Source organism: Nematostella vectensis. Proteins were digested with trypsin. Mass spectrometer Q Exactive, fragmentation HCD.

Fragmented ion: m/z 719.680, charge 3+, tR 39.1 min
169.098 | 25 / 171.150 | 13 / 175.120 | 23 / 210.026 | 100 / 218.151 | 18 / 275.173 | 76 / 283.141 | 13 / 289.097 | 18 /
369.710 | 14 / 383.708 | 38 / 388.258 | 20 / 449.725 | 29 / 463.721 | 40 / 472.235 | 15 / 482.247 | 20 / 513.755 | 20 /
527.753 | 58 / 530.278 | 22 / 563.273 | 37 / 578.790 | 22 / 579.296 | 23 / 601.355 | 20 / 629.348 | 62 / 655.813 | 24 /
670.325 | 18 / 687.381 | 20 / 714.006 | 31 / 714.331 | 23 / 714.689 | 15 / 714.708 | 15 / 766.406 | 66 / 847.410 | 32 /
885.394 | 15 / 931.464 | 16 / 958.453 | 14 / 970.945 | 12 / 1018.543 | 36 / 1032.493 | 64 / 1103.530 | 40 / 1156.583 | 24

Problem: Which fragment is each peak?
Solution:
ion	m/z
y2	218.151
y3	275.173
y4	388.258
y7	687.381
y8	847.410
y10	1032.493
y11	1103.530
b4	530.278
b5	629.348
b6	766.406
b6++	383.708
b7++	463.721
b8++	527.753
b9++	563.273
b11++	655.813
b15++	885.394
y9-NH3	958.453
a5	601.355
precursor-NH3+++	714.006
internal C[+57.0215]Q	289.097

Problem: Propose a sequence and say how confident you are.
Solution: MREIVHC[+57.0215]QAGQC[+57.0215]GNQIGAK [0.99]

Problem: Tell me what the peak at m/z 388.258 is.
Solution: The signal at m/z 388.258 is annotated y4: the last 4 residues (IGAK), charge 1+.

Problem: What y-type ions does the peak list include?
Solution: y2, y3, y4, y7, y8, y10 and y11.